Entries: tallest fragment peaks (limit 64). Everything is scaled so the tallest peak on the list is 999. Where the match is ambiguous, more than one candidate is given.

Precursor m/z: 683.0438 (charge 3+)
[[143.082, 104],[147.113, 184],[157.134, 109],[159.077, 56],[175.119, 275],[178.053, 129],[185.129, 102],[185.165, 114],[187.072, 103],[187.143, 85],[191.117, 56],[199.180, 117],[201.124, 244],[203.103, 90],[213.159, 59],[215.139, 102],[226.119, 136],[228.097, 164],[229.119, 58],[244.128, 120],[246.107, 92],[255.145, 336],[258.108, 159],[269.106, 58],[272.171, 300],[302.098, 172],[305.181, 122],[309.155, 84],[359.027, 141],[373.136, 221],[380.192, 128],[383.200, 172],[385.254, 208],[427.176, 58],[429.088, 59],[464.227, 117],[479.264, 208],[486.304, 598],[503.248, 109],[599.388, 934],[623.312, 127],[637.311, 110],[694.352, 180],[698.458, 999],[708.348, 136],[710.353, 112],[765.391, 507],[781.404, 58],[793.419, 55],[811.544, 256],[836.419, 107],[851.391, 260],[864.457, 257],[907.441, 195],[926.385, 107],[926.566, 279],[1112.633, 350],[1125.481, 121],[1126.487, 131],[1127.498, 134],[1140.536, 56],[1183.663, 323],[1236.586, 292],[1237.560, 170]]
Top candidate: AADKPPNAVAGEDIVITLPR
Confidence in the match: 99%
Modified residues: none | Chemical formula: C90H151N25O29 | Mass error: -0.7 ppm | Share of listed intensity explained: 69% | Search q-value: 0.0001
Fragment matches: y1 at 175.119, y2 at 272.171, y3 at 385.254, y4 at 486.304, y5 at 599.388, y6 at 698.458, y7 at 811.544, y8 at 926.566, y10 at 1112.633, y11 at 1183.663, b2 at 143.082, b3 at 258.108, b7 at 694.352, b8 at 765.391, b8^2 at 383.200, b9 at 864.457, b13 at 1236.586, y2-NH3 at 255.145, internal-AD-CO at 159.077, internal-IV-CO at 185.165, internal-AD at 187.072, internal-IT-CO at 187.143, internal-DI-CO at 201.124, internal-IV at 213.159, internal-IT at 215.139, internal-DI at 229.119, internal-DK at 244.128, internal-GED at 302.098, internal-PPN at 309.155, internal-AGED at 373.136, internal-PPNA at 380.192, internal-PPNAV at 479.264

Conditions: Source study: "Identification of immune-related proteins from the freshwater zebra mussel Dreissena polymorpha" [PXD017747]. The sample material stems from Dreissena polymorpha. The sample was digested using trypsin. Spectra from Q Exactive HF.